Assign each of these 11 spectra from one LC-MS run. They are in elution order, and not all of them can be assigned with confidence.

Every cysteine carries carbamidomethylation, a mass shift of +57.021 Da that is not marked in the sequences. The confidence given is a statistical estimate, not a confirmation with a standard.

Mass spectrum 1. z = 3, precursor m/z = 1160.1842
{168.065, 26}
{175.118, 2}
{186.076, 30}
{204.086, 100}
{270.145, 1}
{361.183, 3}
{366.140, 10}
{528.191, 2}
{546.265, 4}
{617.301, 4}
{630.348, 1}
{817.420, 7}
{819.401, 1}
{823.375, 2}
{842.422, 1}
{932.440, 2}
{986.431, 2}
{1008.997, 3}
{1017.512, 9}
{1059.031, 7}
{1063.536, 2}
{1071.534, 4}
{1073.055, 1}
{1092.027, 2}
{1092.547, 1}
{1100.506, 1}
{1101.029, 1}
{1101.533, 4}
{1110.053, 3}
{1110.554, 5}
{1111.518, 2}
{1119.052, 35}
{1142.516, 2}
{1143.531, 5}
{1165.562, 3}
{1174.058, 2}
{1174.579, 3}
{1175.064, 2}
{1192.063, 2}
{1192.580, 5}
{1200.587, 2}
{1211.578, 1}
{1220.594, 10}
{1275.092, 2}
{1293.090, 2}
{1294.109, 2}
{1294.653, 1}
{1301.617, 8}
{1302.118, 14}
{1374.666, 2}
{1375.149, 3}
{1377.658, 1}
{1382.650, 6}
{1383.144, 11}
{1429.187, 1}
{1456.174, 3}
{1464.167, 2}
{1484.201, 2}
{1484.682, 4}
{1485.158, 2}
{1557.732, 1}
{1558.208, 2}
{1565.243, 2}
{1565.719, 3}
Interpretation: ISSLQTTEKN(+1444.53)DTVAGQGER - 0.90
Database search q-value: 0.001
Explained peaks: 168.065 = HexNAc-2H2O, 175.118 = y1, 186.076 = HexNAc-H2O, 204.086 = HexNAc, 270.145 = b3-H2O, 361.183 = y3, 366.140 = HexHexNAc, 528.191 = Hex2HexNAc, 546.265 = y5, 617.301 = y6, 630.348 = b6, 817.420 = y8, 842.422 = b8-H2O, 932.440 = y9, 1017.512 = Y0++, 1119.052 = Y1++, 1174.579 = y11, 1192.063 = Y1+Fuc++, 1200.587 = b11-NH3, 1220.594 = Y2++, 1301.617 = b12-NH3, 1382.650 = Y4++, 1383.144 = Y4++ iso1

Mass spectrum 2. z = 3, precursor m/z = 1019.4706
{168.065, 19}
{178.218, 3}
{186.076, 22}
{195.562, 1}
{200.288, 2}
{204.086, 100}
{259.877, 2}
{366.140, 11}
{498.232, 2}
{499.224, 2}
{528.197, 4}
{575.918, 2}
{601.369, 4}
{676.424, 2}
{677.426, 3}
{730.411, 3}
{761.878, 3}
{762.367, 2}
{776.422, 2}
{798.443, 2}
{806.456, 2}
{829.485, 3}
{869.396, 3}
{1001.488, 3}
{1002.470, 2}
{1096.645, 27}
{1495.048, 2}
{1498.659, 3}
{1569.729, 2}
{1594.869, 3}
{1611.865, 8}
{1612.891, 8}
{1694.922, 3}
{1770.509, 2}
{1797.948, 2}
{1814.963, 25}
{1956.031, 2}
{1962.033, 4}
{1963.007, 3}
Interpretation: ANTTQPGIVEGGQVLK carrying about 1445 Da of N-glycan of unsettled composition - 0.90
Explained peaks: 168.065 = HexNAc-2H2O, 186.076 = HexNAc-H2O, 204.086 = HexNAc, 366.140 = HexHexNAc, 498.232 = b5-H2O, 499.224 = b5-NH3, 528.197 = Hex2HexNAc, 601.369 = y6, 730.411 = y7, 829.485 = y8, 1096.645 = y11, 1611.865 = Y0, 1814.963 = Y1

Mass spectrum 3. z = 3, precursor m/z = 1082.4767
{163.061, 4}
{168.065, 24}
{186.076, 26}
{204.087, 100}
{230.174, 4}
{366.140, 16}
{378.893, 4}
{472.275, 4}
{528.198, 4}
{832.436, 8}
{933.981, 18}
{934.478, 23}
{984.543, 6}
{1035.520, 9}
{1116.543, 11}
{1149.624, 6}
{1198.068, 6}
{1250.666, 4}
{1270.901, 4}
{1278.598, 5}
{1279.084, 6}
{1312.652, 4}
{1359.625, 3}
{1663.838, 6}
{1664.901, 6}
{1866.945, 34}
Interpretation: GELN(+1581.56)TSIFSSRPIDK - 0.90
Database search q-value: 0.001
Explained peaks: 168.065 = HexNAc-2H2O, 186.076 = HexNAc-H2O, 204.087 = HexNAc, 366.140 = HexHexNAc, 472.275 = y4, 528.198 = Hex2HexNAc, 832.436 = Y0++, 933.981 = Y1++, 934.478 = Y1++ iso1, 1035.520 = Y2++, 1116.543 = Y3++, 1149.624 = y10, 1250.666 = y11, 1278.598 = Y5++, 1663.838 = Y0, 1866.945 = Y1

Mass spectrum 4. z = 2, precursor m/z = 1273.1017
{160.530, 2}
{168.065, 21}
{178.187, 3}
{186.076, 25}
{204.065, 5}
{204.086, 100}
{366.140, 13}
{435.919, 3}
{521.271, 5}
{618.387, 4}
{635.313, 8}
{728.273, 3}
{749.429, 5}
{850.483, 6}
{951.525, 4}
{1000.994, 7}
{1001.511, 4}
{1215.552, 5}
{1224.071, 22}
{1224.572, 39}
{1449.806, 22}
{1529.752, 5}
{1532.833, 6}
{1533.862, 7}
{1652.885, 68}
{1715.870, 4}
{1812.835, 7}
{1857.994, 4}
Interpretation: LAVTN(+1095.40)TTMTGTVLK - 0.90
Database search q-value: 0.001
Explained peaks: 168.065 = HexNAc-2H2O, 186.076 = HexNAc-H2O, 204.086 = HexNAc, 366.140 = HexHexNAc, 618.387 = y6, 749.429 = y7, 850.483 = y8, 951.525 = y9, 1449.806 = Y0, 1652.885 = Y1

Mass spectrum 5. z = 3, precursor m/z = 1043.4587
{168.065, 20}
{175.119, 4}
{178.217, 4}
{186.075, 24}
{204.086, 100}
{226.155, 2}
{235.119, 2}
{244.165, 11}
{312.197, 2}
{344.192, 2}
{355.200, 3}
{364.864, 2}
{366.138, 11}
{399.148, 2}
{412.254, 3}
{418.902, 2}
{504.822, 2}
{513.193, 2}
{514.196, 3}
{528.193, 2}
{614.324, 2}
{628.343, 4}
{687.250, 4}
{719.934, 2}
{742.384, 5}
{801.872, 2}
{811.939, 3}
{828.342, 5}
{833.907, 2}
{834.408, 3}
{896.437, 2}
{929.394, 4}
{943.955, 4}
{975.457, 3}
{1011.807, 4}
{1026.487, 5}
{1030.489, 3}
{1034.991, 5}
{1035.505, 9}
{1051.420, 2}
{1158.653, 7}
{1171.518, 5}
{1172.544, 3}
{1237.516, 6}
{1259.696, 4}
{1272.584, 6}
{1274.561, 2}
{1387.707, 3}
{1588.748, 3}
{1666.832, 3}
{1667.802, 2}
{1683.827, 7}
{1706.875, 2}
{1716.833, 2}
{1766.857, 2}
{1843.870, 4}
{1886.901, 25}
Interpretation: LANLTQGEDQYYLR plus an N-glycan near 1445 Da; its composition is open - 0.90
Explained peaks: 168.065 = HexNAc-2H2O, 175.119 = y1, 186.075 = HexNAc-H2O, 204.086 = HexNAc, 366.138 = HexHexNAc, 412.254 = b4, 528.193 = Hex2HexNAc, 614.324 = y4, 742.384 = y5, 943.955 = Y1++, 1171.518 = y9, 1272.584 = y10, 1683.827 = Y0, 1886.901 = Y1

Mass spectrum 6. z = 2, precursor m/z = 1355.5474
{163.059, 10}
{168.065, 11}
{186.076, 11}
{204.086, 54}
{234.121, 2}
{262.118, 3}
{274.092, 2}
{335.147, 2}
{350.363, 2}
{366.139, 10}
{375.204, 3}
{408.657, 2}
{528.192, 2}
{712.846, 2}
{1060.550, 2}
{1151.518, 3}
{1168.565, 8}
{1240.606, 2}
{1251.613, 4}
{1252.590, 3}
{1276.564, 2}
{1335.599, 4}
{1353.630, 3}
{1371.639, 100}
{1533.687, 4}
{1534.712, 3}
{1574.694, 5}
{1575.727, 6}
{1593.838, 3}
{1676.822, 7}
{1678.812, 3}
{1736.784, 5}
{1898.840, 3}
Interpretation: NFIIN(+1524.53)M(+15.99)TCR with an M+1 precursor - 0.90
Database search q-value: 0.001
Explained peaks: 168.065 = HexNAc-2H2O, 186.076 = HexNAc-H2O, 204.086 = HexNAc, 234.121 = a2, 262.118 = b2, 335.147 = y2, 366.139 = HexHexNAc, 375.204 = b3, 528.192 = Hex2HexNAc, 1533.687 = Y1+Fuc, 1736.784 = Y2+Fuc

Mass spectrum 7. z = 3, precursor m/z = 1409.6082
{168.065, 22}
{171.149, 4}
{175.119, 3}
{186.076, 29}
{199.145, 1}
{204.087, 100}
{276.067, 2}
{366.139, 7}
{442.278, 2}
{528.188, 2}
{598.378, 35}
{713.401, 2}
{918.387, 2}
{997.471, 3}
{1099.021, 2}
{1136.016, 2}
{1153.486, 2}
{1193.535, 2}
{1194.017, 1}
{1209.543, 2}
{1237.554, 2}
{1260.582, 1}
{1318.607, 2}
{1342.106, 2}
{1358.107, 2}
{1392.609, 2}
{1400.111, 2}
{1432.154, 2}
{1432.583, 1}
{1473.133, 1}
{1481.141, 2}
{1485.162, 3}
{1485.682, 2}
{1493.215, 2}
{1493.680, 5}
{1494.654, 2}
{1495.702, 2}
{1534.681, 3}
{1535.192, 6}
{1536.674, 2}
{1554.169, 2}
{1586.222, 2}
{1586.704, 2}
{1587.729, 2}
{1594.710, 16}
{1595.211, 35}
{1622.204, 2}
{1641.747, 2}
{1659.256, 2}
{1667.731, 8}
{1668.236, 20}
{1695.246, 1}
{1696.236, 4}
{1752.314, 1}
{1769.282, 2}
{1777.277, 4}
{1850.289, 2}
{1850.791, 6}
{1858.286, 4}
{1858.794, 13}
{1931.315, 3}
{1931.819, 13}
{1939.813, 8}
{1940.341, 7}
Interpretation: VVCDSLEDYDTLGTLCN(+1241.45)STEDGPIRR - 0.90
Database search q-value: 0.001
Explained peaks: 168.065 = HexNAc-2H2O, 171.149 = a2, 175.119 = y1, 186.076 = HexNAc-H2O, 199.145 = b2, 204.087 = HexNAc, 276.067 = internal CD, 366.139 = HexHexNAc, 528.188 = Hex2HexNAc, 598.378 = y5, 713.401 = y6, 918.387 = b8, 1392.609 = b12-H2O, 1594.710 = Y1++, 1595.211 = Y1++ iso1, 1769.282 = Y2+Fuc++, 1777.277 = Y3++

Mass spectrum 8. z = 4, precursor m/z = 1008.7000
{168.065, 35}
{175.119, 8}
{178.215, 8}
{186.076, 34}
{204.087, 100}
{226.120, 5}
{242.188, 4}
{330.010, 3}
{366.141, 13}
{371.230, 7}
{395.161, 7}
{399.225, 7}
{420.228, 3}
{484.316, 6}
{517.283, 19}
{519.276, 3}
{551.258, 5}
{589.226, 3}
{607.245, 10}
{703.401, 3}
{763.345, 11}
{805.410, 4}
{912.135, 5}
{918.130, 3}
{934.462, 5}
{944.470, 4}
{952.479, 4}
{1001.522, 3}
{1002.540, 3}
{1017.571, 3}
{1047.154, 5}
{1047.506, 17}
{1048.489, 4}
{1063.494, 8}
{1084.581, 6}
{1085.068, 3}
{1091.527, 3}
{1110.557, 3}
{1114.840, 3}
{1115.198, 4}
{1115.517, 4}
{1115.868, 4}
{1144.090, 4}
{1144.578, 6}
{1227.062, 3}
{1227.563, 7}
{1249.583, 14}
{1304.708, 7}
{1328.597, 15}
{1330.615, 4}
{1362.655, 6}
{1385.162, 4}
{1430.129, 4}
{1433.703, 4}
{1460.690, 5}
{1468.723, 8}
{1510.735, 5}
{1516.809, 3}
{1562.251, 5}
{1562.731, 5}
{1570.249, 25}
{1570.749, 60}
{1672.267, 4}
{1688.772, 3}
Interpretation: LKELPGVCN(+1095.40)ETMMALWEECKPCLK - 0.90
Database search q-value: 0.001
Explained peaks: 168.065 = HexNAc-2H2O, 186.076 = HexNAc-H2O, 204.087 = HexNAc, 242.188 = b2, 366.141 = HexHexNAc, 371.230 = b3, 420.228 = y3, 484.316 = b4, 517.283 = y4, 805.410 = y6, 934.462 = y7, 1047.154 = Y1+++, 1063.494 = y8, 1114.840 = Y2+++, 1227.062 = y20++, 1227.563 = y20++ iso1, 1249.583 = y9, 1362.655 = y10, 1433.703 = y11, 1468.723 = Y0++, 1570.249 = Y1++, 1570.749 = Y1++ iso1

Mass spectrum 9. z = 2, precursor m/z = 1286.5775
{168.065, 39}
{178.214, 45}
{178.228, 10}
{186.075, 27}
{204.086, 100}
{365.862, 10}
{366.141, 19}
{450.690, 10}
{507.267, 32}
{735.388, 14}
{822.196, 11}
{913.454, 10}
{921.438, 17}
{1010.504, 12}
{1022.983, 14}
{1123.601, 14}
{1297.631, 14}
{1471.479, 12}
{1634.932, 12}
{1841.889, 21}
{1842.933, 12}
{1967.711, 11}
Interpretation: TPMTN(+730.26)SSIQFLDNAFR - 0.90
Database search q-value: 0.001
Explained peaks: 168.065 = HexNAc-2H2O, 186.075 = HexNAc-H2O, 204.086 = HexNAc, 366.141 = HexHexNAc, 507.267 = y4, 735.388 = y6, 921.438 = Y0++, 1010.504 = y8, 1022.983 = Y1++, 1123.601 = y9, 1297.631 = y11, 1841.889 = Y0

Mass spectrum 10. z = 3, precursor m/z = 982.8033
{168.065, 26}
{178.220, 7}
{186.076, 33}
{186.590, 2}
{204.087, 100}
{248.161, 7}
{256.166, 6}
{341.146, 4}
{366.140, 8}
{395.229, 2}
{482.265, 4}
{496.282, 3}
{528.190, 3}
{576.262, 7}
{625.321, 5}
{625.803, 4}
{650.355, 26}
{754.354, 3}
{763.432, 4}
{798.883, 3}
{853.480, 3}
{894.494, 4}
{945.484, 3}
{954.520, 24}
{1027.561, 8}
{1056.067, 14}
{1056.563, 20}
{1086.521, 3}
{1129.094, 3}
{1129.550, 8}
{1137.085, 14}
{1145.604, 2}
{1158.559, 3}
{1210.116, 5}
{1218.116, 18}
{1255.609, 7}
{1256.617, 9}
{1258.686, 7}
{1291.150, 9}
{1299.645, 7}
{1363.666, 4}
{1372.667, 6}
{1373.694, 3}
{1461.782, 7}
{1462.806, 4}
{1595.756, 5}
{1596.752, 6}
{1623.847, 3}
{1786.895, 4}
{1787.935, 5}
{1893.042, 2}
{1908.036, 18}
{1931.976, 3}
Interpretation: ARLNWTSLLPASFTK, glycosylated (about 1241 Da of glycan, composition uncertain) - 0.90
Explained peaks: 168.065 = HexNAc-2H2O, 186.076 = HexNAc-H2O, 204.087 = HexNAc, 248.161 = y2, 366.140 = HexHexNAc, 395.229 = y3, 482.265 = y4, 528.190 = Hex2HexNAc, 650.355 = y6, 763.432 = y7, 954.520 = Y1++, 1027.561 = Y1+Fuc++, 1056.067 = Y2++, 1056.563 = Y2++ iso1, 1129.094 = Y2+Fuc++, 1137.085 = Y3++, 1218.116 = Y4++, 1908.036 = Y1

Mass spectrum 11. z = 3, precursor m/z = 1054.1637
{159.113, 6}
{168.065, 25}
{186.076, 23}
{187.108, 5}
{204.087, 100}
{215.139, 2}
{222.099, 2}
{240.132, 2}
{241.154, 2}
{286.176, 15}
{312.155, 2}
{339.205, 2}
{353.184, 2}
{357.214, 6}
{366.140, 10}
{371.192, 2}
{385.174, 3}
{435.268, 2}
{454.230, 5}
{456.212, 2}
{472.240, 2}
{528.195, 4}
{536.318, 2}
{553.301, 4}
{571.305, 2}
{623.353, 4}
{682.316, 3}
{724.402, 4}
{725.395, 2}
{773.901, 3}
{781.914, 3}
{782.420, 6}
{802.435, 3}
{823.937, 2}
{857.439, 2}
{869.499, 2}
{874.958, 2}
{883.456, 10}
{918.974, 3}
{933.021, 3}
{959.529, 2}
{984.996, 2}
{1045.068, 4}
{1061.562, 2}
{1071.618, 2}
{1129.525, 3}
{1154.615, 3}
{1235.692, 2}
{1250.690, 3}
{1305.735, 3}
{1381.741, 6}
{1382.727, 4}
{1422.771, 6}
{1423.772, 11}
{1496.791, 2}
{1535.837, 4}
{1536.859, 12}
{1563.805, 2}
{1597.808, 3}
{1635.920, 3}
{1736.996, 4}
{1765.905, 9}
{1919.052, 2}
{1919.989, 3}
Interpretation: no peptide assigned

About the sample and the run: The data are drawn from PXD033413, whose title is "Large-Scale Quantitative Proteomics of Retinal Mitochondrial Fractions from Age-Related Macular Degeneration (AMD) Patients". The sample was obtained from Homo sapiens. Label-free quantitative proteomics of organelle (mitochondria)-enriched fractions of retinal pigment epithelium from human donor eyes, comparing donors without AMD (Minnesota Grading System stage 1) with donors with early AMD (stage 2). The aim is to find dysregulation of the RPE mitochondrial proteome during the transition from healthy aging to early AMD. Sample conditions: material: retinal pigment epithelium, organelle-enriched fraction; clinical group: early AMD (Minnesota Grading System stage 2). Proteins were subjected to digestion with trypsin. The instrument was Orbitrap Fusion Lumos.